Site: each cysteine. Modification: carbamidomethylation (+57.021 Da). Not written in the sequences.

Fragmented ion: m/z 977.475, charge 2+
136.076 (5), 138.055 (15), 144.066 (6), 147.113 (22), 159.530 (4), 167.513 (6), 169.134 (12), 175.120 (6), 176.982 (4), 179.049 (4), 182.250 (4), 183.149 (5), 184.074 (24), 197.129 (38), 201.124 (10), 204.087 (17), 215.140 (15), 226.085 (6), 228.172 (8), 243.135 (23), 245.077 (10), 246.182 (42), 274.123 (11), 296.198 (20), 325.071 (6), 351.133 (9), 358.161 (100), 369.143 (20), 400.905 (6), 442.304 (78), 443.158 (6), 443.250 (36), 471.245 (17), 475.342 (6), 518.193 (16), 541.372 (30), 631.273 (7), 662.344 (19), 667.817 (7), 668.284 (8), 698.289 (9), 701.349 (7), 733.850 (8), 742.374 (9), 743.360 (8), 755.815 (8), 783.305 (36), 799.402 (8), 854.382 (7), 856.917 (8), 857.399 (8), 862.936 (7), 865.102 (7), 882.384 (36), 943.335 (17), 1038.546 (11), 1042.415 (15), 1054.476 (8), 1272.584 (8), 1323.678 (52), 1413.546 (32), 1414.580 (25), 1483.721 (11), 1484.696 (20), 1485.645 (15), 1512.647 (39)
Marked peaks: 358.161 [b3], 442.304 [y4], 1323.678 [y12], 246.182 [y2], 1512.647 [b13], 197.129 [VP internal], 443.250 [a4], 541.372 [y5], 243.135 [b2], 147.113 [y1], 296.198 [VPV internal], 662.344 [y12^2], 471.245 [b4], 518.193 [EDIC internal], 215.140 [a2], 169.134 [VP-CO internal], 1038.546 [y9], 274.123 [IC internal], 1483.721 [y13], 245.077 [ED internal], 698.289 [b12-H2O^2], 733.850 [y13-NH3^2], 668.284 [PSTHNM internal], 228.172 [y2-H2O], 631.273 [b5]
Top candidate: LEDICPSTHNMDVPVVK, very high
Bond coverage: 9 of 16
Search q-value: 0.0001

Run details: The runs appear to be proteomic (1 µg total) injections of what may be sand samples, possibly extracted with acetic acid. They fall into two groups (e1 and e2) with three runs each. The protease here was trypsin. Fragment ions were generated by HCD.